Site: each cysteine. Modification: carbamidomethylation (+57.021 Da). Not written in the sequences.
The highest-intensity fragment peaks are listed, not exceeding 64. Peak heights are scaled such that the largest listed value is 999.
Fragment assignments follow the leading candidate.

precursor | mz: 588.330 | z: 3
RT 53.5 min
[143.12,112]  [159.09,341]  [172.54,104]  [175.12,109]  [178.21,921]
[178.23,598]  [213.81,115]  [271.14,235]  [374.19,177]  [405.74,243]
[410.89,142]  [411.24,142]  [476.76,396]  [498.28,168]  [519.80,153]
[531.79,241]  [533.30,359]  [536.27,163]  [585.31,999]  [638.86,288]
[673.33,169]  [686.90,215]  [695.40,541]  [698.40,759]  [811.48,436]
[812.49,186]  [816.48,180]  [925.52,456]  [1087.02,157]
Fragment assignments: 175.12 (y1), 374.19 (b2), 411.24 (y3), 476.76 (b7 2+), 498.28 (y4), 531.79 (y9 2+), 533.30 (b8 2+), 585.31 (y5), 638.86 (y11 2+), 686.90 (y12-NH3 2+), 695.40 (y12 2+), 698.40 (y6), 811.48 (y7), 816.48 (y13 2+), 925.52 (y8)
First choice: MK(gg)LLTHNLLSSHVR
Probability: 99%
Modifications: a diglycine remnant of ubiquitin on K2
Matched intensity: 60%
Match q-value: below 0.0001
Protein: Multifunctional methyltransferase subunit TRM112-like protein (TRMT112, Q9UI30)
Organism: Homo sapiens
Observed mass: 1761.968 Da
Order taken from the database: L4-T5, H12-V13

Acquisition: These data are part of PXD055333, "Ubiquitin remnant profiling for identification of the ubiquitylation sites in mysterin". Derived from Homo sapiens. Enzyme: trypsin. How were the spectra acquired? On Orbitrap Fusion Lumos, using HCD.